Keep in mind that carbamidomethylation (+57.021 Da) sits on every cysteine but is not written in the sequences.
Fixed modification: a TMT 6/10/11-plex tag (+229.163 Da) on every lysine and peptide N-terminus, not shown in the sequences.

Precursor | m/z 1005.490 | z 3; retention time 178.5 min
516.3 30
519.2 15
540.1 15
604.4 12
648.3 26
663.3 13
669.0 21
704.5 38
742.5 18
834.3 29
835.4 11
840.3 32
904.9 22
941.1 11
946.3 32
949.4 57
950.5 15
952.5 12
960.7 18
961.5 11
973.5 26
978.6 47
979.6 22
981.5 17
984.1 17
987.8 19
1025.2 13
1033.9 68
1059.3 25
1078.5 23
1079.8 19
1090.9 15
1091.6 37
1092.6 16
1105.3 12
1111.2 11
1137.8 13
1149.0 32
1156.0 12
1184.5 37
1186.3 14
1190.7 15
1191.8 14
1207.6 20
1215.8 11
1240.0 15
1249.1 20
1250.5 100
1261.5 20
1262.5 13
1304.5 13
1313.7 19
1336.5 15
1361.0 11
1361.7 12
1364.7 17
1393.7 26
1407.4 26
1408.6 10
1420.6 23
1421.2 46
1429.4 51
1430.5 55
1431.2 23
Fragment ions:
* 516.3 = y4
* 742.5 = y6 +PE
* 1207.6 = y10
* 840.3 = y15++
* 1033.9 = y18++ +EEE
* 1184.5 = y21++ +GED
* 519.2 = b2 +CE
* 648.3 = b3 +E
* 834.3 = b5 +GE
* 949.4 = b6 +D
* 1078.5 = b7 +E
* 1336.5 = b9 +EE
* 1250.5 = b20++
* 1420.6 = b23++ +PML
* 1190.7 = y10-NH3
* 604.4 = y10++ or b8++
* 835.4 = b5 iso1
* 950.5 = b6 iso1
* 1191.8 = y10-NH3 iso1
Best candidate: CEEGEDEEEAMVVAVIPRPEPMLR [0.99]
Calculated monoisotopic mass: 3013.4398 Da; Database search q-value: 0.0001

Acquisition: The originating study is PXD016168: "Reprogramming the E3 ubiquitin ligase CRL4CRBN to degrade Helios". Source species: Homo sapiens. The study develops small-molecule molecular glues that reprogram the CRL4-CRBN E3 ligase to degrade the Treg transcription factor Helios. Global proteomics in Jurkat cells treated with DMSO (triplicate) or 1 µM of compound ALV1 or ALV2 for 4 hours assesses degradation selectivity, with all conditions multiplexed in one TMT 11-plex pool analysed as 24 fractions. The sample: run type: fraction series; strain: Jurkat; material: cells; health: T-cell acute lymphoblastic leukemia cell line; time: 4 hours; tmt channels: vehicle (DMSO) x3, ALV1 1 µM, ALV2 1 µM; fraction: 12. The peptides come from proteins digested with trypsin. Data were collected with CID fragmentation on Orbitrap Fusion Lumos. Fragment m/z values are accurate only to about 0.5.